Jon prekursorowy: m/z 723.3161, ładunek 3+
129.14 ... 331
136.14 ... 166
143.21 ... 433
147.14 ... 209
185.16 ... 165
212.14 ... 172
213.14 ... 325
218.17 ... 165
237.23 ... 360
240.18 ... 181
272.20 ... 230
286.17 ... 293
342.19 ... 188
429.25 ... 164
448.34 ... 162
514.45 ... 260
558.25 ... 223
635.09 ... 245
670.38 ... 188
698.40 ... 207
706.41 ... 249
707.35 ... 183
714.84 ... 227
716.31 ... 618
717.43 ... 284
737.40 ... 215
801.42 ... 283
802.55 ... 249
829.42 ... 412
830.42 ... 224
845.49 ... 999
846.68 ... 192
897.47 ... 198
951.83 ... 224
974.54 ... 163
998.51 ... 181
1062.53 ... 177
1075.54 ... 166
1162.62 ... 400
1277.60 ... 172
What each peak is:
147.14: y_1
218.17: y_2
737.40: y_6
897.47: y_7
998.51: y_8
670.38: y_11++
974.54: y_17++
429.25: b_3
558.25: b_4
829.42: b_7
129.14: y_1-H2O
698.40: b_6-H2O
801.42: a_7
716.31: b_6 or b_12++
136.14: immonium Y
Candidate peptides:
* [Carbamidomethyl]-YAHETGIPDETC[Carbamidomethyl]NNYQAK	65%
* YAH[Carbamidomethyl]ETGIPDETC[Carbamidomethyl]NNYQAK	20%
* anything else	15%
Localization is not certain.
From protein: cathepsin X (A0A913X340)
Organism: Exaiptasia diaphana
Precursor neutral mass: 2166.926 Da

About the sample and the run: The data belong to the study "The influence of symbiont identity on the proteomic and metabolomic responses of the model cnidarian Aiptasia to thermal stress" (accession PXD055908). Species sampled: Exaiptasia diaphana. Recorded for this sample: material: host tissue fraction (symbionts removed). Cleaved with trypsin. The mass spectrometer used was Orbitrap Fusion Lumos, with HCD as the fragmentation method. MS2 resolution: low (0.5 m/z tolerance).